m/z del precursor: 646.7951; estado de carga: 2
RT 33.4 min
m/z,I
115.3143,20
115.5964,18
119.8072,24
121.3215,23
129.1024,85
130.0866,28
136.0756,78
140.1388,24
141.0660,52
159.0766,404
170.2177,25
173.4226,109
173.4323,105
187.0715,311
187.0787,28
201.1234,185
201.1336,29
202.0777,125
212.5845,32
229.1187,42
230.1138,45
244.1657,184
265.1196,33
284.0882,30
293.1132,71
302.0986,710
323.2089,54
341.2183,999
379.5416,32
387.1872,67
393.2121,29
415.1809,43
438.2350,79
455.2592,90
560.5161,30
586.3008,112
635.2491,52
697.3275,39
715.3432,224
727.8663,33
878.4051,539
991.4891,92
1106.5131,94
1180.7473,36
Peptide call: DADIYEMNPPK (prob. 99%)
Calculated mass: 1291.5755 Da
Explained intensity: 84%
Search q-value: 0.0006
Observed mass: 1291.576 Da
Order not shown by the fragments: D1-A2, P10-K11
Fragment assignments: 244.1657 = y(2), 341.2183 = y(3), 455.2592 = y(4), 586.3008 = y(5), 715.3432 = y(6), 878.4051 = y(7), 991.4891 = y(8), 1106.5131 = y(9), 187.0715 = b(2), 302.0986 = b(3), 415.1809 = b(4), 129.1024 = y(1)-18, 130.0866 = y(1)-17, 323.2089 = y(3)-18, 438.2350 = y(4)-17, 697.3275 = y(6)-18, 284.0882 = b(3)-18, 159.0766 = a(2), 387.1872 = a(4), 201.1234 = DI-28 internal, 229.1187 = DI internal, 265.1196 = YE-28 internal, 293.1132 = YE internal, 136.0756 = imm Y

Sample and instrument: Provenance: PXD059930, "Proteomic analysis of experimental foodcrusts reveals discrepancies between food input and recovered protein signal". Protein cleavage by trypsin. The instrument was Orbitrap Fusion, and the fragmentation method was HCD.